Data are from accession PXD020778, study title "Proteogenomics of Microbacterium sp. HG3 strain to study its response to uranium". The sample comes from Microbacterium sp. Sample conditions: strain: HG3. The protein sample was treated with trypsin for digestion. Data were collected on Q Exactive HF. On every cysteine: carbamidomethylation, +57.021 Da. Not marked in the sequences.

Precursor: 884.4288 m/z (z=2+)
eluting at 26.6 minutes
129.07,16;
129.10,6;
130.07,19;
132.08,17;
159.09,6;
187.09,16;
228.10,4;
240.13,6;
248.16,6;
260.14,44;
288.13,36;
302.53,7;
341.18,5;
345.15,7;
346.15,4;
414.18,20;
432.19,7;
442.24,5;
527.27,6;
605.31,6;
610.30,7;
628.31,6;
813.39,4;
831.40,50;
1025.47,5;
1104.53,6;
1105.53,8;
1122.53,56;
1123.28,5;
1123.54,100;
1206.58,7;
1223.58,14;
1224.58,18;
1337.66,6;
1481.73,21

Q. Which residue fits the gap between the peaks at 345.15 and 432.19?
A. The distance between the peaks is 87.04, which fits the residue mass of serine (S), 87.03.

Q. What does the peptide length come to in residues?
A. A total of 16 residues.

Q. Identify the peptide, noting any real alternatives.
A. TWGSLTPGHPEYGHTK (99%)

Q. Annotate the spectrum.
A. 129.10 = y1-H2O, 159.09 = imm W, 248.16 = y2, 260.14 = a2, 288.13 = b2, 345.15 = b3, 414.18 = b4-H2O, 432.19 = b4, 442.24 = y4, 527.27 = b5-H2O, 605.31 = y5, 628.31 = b6-H2O, 813.39 = y7-H2O, 831.40 = y7, 1025.47 = y9, 1104.53 = y10-H2O, 1105.53 = y10-H2O iso1, 1122.53 = y10, 1223.58 = y11, 1224.58 = y11 iso1

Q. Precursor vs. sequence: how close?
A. By calculation the m/z is 884.4261, which means an error of +3.1 ppm.

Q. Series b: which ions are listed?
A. b2, b3 and b4.